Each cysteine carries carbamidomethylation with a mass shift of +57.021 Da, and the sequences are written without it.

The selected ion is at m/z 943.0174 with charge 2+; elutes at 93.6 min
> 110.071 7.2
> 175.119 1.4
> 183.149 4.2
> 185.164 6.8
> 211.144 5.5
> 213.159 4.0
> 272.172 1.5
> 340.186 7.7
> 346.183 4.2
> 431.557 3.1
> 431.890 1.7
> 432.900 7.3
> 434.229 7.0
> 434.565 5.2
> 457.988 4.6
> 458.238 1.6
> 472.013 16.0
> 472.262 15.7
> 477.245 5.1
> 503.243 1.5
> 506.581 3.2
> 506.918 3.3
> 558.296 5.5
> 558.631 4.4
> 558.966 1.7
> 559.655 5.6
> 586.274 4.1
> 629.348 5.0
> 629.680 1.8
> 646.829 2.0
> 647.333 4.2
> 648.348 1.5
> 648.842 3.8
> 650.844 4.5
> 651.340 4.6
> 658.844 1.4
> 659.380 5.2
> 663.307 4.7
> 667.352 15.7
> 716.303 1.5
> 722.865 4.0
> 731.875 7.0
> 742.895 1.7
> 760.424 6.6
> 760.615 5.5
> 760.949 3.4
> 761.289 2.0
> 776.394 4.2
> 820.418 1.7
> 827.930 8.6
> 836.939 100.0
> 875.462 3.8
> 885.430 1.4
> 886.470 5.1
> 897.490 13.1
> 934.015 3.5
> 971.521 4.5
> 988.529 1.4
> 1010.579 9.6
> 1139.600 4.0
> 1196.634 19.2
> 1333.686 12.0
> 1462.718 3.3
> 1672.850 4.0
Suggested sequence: LVPLEHGEIHTSLINGR
Est. probability: 0.99
Chemical formula: C83H137N25O25
Monoisotopic mass: 1884.0217 Da
Matched peaks:
m/z 175.119: y1 +R
m/z 346.183: y3 +NG
m/z 659.380: y6 +SLI
m/z 760.424: y7 +T
m/z 897.490: y8 +H
m/z 1010.579: y9 +I
m/z 1139.600: y10 +E
m/z 1196.634: y11 +G
m/z 1333.686: y12 +H
m/z 667.352: y12^2
m/z 1462.718: y13 +E
m/z 731.875: y13^2
m/z 1672.850: y15 +PL
m/z 836.939: y15^2
m/z 886.470: y16^2 +V
m/z 213.159: b2 +LV
m/z 875.462: b8
m/z 988.529: b9 +I
m/z 658.844: y12-NH3^2
m/z 722.865: y13-H2O^2
m/z 827.930: y15-H2O^2
m/z 648.348: b12-H2O^2
m/z 185.164: a2
m/z 934.015: precursor-H2O^2
m/z 183.149: int. PL-CO
m/z 211.144: int. PL
m/z 340.186: int. PLE
m/z 477.245: int. PLEH
m/z 663.307: int. PLEHGE
m/z 110.071: immonium H

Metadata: Organism of origin: Homo sapiens. Conditions of this sample: material: cultured cells; method: SILAC triplex (light, medium, heavy), Q Exactive HCD DDA; mixed cell types: embryonic stem cells, embryonic stem cell-derived MSC, bone marrow-derived MSC; extract: chromatin-bound protein fraction; fraction: 7. Protease used: trypsin. Dissociation method: HCD.